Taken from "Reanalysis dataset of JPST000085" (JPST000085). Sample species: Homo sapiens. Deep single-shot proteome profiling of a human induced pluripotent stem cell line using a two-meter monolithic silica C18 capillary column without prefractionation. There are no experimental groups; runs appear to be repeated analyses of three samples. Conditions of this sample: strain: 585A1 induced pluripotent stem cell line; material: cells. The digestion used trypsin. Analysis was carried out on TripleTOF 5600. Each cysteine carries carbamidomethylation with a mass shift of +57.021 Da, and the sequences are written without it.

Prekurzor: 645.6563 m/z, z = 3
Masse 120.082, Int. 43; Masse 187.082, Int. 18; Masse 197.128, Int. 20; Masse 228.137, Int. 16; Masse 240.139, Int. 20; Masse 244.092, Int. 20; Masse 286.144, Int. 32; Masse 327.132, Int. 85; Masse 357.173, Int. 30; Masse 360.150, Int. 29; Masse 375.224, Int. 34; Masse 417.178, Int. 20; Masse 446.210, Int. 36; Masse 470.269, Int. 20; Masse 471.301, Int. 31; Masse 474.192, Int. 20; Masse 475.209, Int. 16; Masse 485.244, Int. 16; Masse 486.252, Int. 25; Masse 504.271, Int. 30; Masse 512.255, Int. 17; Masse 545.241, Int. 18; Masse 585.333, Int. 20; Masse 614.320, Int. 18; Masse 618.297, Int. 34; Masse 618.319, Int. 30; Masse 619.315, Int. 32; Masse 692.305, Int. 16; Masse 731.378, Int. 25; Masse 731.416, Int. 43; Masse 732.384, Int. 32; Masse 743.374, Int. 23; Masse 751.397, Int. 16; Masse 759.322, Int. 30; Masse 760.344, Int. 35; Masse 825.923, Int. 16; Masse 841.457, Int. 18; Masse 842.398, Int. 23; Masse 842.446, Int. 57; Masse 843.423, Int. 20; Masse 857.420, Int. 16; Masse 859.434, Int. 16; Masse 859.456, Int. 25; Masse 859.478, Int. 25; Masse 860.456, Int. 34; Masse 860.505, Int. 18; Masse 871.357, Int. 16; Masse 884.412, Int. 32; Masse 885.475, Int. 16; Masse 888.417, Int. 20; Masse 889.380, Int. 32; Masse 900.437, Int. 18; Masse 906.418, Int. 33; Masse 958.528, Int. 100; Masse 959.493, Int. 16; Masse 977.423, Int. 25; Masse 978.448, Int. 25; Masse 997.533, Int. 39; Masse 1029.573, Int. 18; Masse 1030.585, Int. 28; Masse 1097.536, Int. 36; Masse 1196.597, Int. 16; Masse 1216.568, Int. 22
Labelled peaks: 958.528 [y8+], 327.132 [internal PDN], 842.446 [y7-NH3+], 120.082 [F immonium], 375.224 [y3+], 906.418 [b8+], 889.380 [b8-NH3+], 286.144 [b3+], 504.271 [y4+], 618.319 [y5+], 759.322 [b7+], 859.456 [y7+], 486.252 [y4-H2O+], 977.423 [b9+], 743.374 [y13-NH3++], 545.241 [internal PDNFA], 841.457 [y7-H2O+], 1029.573 [y9+], 512.255 [b5-H2O+]
Suggested sequence: EGVFPDNFAVQINELDK (99%)
Molecular formula: C87H131N21O29
Mass error: +2.5 ppm
Bonds covered: 8 of 16
Protein: CD2-associated protein (CD2AP, Q9Y5K6)
Position in protein: 317-333
Species: Homo sapiens
Precursor neutral mass: 1933.947 Da
Order taken from the database: E1-V3, F4-N7, Q11-I12, L15-K17